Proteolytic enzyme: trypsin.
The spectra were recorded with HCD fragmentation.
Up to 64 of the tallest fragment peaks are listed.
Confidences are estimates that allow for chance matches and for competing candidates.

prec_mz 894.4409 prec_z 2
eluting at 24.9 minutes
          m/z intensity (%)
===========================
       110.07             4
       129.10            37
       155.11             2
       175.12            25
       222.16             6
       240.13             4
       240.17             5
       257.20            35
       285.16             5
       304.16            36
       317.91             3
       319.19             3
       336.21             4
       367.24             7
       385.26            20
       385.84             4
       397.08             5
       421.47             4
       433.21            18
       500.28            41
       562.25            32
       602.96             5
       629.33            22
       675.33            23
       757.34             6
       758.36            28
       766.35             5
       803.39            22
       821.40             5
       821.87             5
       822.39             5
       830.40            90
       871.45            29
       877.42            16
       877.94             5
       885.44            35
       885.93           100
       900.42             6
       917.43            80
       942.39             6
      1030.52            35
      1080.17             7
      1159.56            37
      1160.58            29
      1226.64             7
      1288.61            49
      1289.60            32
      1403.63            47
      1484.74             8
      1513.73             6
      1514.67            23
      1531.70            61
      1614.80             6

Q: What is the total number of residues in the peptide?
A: 14 residues in total.

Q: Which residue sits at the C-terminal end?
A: Arginine, written R.

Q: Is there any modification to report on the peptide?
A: Modifications to report: none.

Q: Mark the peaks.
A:
  175.12 y1+ +R
  304.16 y2+ +E
  433.21 y3+ +E
  562.25 y4+ +E
  675.33 y5+ +I
  803.39 y6+ +Q
  917.43 y7+ +N
  1030.52 y8+ +I
  1159.56 y9+ +E
  1288.61 y10+ +E
  1403.63 y11+ +D
  1531.70 y12+ +Q
  766.35 y12++
  830.40 y13++ +K
  257.20 b2+ +KK
  385.26 b3+ +Q
  500.28 b4+ +D
  629.33 b5+ +E
  871.45 b7+ +EI
  1226.64 b10+ +NQI
  1484.74 b12+ +EE
  900.42 y7-NH3+
  1514.67 y12-NH3+
  757.34 y12-H2O++
  821.40 y13-H2O++
  821.87 y13-NH3++
  240.17 b2-NH3+
  367.24 b3-H2O+
  885.44 parent-H2O++
  885.93 parent-NH3++

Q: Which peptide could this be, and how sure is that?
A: {"KKQDEEINQIEEER": "confident"}

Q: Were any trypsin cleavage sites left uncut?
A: 2, on the C-terminal side of K1 and K2.